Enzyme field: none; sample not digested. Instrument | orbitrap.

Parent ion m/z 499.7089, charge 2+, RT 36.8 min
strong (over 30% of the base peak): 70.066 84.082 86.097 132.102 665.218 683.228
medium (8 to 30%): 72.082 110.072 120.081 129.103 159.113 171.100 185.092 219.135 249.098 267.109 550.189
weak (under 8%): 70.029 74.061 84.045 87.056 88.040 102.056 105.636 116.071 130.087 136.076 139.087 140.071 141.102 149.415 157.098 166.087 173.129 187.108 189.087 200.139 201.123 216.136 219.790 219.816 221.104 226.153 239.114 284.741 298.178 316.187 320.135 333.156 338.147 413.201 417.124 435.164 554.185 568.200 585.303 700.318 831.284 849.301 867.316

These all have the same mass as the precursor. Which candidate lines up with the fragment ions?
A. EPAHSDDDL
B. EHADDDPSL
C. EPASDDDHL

Option B: EHADDDPSL.

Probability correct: 99%
Annotation: 132.102 is y1; 219.135 is y2; 316.187 is y3; 267.109 is b2; 338.147 is b3; 568.200 is b5; 683.228 is b6; 867.316 is b8; 201.123 is y2-18; 298.178 is y3-18; 413.201 is y4-18; 249.098 is b2-18; 320.135 is b3-18; 435.164 is b4-18; 550.189 is b5-18; 665.218 is b6-18; 849.301 is b8-18; 102.056 is a1; 239.114 is a2; 157.098 is internal-PS-28; 185.092 is internal-PS; 417.124 is internal-ADDD; 70.066 is imm. P; 84.045 is imm. E-18; 86.097 is imm. L/I; 88.040 is imm. D; 110.072 is imm. H